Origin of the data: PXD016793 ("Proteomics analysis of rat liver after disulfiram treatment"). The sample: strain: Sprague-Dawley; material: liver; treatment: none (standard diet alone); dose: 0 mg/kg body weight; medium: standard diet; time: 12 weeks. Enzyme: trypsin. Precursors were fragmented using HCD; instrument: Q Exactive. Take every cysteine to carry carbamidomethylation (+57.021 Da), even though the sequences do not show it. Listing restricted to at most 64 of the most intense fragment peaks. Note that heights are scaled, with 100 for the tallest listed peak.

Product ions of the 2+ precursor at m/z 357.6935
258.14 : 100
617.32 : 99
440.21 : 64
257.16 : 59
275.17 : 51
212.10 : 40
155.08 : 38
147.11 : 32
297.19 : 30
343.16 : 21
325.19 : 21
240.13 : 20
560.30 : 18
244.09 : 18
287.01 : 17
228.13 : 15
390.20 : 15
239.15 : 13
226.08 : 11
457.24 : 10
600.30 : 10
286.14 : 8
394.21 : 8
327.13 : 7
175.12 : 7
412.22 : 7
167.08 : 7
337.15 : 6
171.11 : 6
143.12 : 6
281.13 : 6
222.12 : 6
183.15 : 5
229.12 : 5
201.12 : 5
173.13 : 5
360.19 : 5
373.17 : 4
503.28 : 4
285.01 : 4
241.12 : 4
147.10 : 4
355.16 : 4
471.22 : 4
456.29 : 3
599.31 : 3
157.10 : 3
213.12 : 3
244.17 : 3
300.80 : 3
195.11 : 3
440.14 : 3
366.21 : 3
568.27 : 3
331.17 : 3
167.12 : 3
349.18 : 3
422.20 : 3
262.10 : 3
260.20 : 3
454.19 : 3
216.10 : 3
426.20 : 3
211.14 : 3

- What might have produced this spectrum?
  PGGLDQK - 99%

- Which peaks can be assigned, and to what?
  147.11	y1+
275.17	y2+
390.20	y3+
503.28	y4+
560.30	y5+
617.32	y6+
155.08	b2+
212.10	b3+
325.19	b4+
440.21	b5+
568.27	b6+
257.16	y2-H2O+
258.14	y2-NH3+
373.17	y3-NH3+
599.31	y6-H2O+
600.30	y6-NH3+
422.20	b5-H2O+
297.19	a4+
412.22	a5+
349.18	precursor-NH3++
143.12	GL-CO internal
171.11	GL internal
201.12	LD-CO internal
216.10	DQ-CO internal
228.13	GGL internal
229.12	LD internal
244.09	DQ internal
286.14	GLD internal
343.16	GGLD internal

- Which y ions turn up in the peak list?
  y1, y2, y3, y4, y5 and y6.

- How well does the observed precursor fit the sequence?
  +2.3 ppm, based on a calculated m/z of 357.6927.

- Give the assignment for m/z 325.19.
  m/z 325.19, ion b4+, the first 4 residues (PGGL), charge 1+.

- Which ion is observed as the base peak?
  m/z 258.14 is labelled y2-NH3+, which refers to the last 2 residues (QK), charge 1+ after loss of ammonia.